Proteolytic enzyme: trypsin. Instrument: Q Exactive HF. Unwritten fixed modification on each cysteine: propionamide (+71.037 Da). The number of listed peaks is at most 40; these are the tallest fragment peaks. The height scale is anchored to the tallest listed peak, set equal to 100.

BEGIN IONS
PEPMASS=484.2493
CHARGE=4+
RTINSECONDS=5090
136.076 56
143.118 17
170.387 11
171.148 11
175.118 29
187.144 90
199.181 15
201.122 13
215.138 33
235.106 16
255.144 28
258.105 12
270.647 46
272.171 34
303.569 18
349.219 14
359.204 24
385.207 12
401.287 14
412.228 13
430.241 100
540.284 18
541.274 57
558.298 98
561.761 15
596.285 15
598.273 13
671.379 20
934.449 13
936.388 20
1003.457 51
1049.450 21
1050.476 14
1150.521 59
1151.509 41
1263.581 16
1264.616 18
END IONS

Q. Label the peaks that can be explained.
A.
| m/z | ion |
|---|---|
| 175.118 | y1 +R |
| 272.171 | y2 +P |
| 359.204 | y3 +S |
| 430.241 | y4 +A |
| 558.298 | y5 +Q |
| 671.379 | y6 +I |
| 215.138 | b2 +TL |
| 1003.457 | b8 |
| 1150.521 | b9 +F |
| 1263.581 | b10 +L |
| 255.144 | y2-NH3 |
| 412.228 | y4-H2O |
| 540.284 | y5-H2O |
| 541.274 | y5-NH3 |
| 270.647 | y5-H2O(2+) |
| 187.144 | a2 |

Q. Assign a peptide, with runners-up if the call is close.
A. TLDSWRDEFLIQASPR
Confidence: 99%
Close rivals: -

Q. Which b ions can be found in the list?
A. b2, b8, b9 and b10.